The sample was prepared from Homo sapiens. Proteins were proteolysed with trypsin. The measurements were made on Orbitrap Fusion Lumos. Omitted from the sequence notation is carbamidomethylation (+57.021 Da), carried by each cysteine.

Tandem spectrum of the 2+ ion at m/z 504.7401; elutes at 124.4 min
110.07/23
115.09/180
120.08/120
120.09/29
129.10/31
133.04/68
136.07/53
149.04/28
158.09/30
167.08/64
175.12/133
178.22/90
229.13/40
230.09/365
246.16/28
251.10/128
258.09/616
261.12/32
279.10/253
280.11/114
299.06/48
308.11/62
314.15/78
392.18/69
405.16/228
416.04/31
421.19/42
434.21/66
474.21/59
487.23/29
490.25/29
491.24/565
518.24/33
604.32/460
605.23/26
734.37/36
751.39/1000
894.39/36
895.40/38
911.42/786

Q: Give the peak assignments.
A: 175.12 [y1 +R], 246.16 [y2 +A], 434.21 [y4 +GM], 491.24 [y5 +G], 604.32 [y6 +L], 751.39 [y7 +F], 911.42 [y8 +C], 258.09 [b2 +PC], 405.16 [b3 +F], 158.09 [y1-NH3], 229.13 [y2-NH3], 474.21 [y5-NH3], 734.37 [y7-NH3], 894.39 [y8-NH3], 230.09 [a2], 280.11 [int. CF-CO], 308.11 [int. CF], 421.19 [int. CFL], 120.08 [F immonium], 133.04 [C(cam) immonium]

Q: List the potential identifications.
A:
1. PCFLGGMAR: secure, 99%